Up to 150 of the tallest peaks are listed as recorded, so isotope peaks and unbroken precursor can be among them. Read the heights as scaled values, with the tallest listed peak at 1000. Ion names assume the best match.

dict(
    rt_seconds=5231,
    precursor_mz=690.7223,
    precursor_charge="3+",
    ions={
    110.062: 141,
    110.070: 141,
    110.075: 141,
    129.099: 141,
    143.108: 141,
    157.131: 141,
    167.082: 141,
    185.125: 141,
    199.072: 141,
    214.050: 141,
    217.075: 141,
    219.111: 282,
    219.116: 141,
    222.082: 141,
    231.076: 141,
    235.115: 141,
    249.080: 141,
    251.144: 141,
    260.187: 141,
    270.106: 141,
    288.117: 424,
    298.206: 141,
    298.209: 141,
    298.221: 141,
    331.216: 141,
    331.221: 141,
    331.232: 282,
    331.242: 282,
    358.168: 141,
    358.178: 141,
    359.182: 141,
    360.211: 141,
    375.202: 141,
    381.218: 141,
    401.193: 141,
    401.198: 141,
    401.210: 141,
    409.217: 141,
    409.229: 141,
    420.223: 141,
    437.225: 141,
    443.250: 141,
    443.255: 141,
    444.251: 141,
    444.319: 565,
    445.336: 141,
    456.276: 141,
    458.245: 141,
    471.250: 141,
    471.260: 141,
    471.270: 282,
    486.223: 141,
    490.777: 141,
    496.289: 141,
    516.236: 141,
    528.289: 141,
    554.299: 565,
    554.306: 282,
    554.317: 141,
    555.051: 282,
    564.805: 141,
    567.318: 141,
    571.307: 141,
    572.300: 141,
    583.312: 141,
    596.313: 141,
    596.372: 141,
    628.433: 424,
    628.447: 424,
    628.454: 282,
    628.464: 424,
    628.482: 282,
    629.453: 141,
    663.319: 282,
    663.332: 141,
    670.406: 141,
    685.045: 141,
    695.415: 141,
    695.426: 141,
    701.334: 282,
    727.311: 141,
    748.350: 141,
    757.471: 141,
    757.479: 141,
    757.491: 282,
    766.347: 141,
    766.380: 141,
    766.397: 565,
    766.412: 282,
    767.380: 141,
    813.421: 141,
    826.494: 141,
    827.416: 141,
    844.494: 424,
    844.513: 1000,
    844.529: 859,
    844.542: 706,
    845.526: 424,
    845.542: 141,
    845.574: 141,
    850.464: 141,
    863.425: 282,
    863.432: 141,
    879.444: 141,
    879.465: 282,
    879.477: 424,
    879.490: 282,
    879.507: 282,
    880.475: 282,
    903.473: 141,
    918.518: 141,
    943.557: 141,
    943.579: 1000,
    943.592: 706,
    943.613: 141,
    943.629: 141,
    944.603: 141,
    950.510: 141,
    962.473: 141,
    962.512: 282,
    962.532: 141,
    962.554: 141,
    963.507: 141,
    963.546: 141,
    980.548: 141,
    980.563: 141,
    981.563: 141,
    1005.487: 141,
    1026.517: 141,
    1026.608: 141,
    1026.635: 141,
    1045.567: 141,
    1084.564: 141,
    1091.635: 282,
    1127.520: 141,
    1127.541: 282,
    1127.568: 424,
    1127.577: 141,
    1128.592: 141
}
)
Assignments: 110.070 -> imm. H, 270.106 -> internal SEA-H2O, 288.117 -> internal SEA, 331.232 -> y3, 358.178 -> internal PPY, 409.217 -> b4, 444.319 -> y4, 471.260 -> internal PPYI, 628.433 -> y6, 685.045 -> prec-NH3³⁺, 757.491 -> y7, 766.397 -> b7, 826.494 -> y8-H2O, 844.513 -> y8, 879.477 -> b8, 880.475 -> b8+i, 918.518 -> y17-CH4SO²⁺, 943.579 -> y9, 950.510 -> y17²⁺, 962.512 -> b18²⁺, 1127.568 -> b10
Call: VATHPPYITM[+15.9949]VSEAILALK (prob. 0.99)
Mods: oxidation on M10
Chemical formula: C95H156N22O27S
Calculated monoisotopic mass: 2069.1231 Da
Error: +10.6 ppm
Backbone bonds with an ion: 11 of 18
From protein: Histone H1 (ch1, Q39576)
Taxon: Chlamydomonas reinhardtii
Measured neutral mass: 2069.145 Da
Residues the ladder does not order: V1-A2, T3-H4, P5-Y7, T9-M10, A14-I15, A17-L18

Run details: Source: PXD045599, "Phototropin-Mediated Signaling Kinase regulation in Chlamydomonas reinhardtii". The sample analysed here came from Chlamydomonas reinhardtii. Peptides were generated by digestion with trypsin. The instrument in this experiment was TripleTOF 5600.